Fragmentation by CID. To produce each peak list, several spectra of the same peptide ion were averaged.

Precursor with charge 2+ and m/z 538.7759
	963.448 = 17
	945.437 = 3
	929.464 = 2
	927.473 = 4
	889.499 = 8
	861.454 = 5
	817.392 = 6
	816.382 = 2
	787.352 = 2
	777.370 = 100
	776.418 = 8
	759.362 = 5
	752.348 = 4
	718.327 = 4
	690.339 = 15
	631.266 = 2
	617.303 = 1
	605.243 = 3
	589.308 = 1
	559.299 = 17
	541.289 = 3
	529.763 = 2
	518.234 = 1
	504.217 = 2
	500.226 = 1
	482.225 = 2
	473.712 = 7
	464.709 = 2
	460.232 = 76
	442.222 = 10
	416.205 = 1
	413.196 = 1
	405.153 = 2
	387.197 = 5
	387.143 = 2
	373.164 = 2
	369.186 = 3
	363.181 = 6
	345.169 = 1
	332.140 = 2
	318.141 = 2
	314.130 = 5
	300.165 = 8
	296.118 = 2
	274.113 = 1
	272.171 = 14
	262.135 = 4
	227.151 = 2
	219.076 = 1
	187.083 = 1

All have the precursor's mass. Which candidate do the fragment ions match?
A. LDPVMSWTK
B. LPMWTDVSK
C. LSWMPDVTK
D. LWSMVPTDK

Answer: D, LWSMVPTDK.

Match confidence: confident, 99%
Peak assignments:
219.076 → internal SM
262.135 → y2
272.171 → a2
274.113 → internal WS
296.118 → internal PTD-H2O
300.165 → b2
314.130 → internal PTD
318.141 → internal SMV
345.169 → y3-H2O
363.181 → y3
369.186 → b3-H2O
387.143 → internal WSM-H2O
387.197 → b3
405.153 → internal WSM
413.196 → internal VPTD
442.222 → y4-H2O
460.232 → y4
473.712 → y8-NH3^2+
482.225 → y8^2+
500.226 → b4-H2O
504.217 → internal WSMV
518.234 → b4
529.763 → prec-H2O^2+
541.289 → y5-H2O
559.299 → y5
589.308 → a5
617.303 → b5
690.339 → y6
759.362 → y7-H2O
777.370 → y7
945.437 → y8-H2O
963.448 → y8